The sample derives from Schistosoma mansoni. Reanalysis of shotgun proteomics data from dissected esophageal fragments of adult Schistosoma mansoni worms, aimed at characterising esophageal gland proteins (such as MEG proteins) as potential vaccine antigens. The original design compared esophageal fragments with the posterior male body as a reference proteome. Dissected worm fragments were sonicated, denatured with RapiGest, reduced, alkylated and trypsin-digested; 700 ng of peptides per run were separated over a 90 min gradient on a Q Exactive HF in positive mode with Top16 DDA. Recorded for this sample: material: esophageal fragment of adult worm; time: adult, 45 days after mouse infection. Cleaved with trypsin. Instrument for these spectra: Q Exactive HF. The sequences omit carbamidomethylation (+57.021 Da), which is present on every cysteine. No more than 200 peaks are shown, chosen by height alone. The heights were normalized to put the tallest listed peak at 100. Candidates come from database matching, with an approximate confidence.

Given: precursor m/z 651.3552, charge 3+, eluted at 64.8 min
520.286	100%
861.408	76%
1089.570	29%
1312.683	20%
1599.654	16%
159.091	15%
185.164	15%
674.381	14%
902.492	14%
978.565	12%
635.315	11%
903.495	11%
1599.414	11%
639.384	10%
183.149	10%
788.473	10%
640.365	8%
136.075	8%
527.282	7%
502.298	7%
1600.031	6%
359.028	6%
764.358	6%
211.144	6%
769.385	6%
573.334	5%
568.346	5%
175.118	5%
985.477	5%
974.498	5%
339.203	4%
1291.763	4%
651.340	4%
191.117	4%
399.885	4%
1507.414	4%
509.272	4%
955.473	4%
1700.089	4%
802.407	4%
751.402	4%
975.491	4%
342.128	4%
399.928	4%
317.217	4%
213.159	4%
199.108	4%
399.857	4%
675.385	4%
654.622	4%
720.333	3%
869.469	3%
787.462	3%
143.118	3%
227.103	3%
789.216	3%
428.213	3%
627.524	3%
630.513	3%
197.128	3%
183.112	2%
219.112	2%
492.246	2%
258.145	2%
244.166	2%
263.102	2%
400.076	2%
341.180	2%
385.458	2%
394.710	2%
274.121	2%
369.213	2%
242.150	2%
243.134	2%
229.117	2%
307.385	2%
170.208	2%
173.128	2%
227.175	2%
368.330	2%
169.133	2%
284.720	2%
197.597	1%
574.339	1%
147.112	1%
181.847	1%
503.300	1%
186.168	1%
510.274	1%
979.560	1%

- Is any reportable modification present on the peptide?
  No modification to report.

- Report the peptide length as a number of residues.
  Residue count: 17.

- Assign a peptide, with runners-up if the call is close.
  LPSDKVPIQLPEDPFTR
Probability: 0.99
Other contenders: -

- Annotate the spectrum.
  y(4) = 520.286; y(7) = 861.408; y(11) = 1312.683; b(9) = 978.565; y(5) = 635.315; a(2) = 183.149; b(6) = 640.365; internal PSDKV = 527.282; y(6) = 764.358; b(2) = 211.144; y(1) = 175.118; y(8) = 974.498; internal PIQ = 339.203; internal PED = 342.128; internal PE-28 = 199.108; internal PE = 227.103; internal PSDK = 428.213; internal VP = 197.128; b(7)(2+) = 369.213; internal IQ = 242.150; internal VP-28 = 169.133; b(9) isotope = 979.560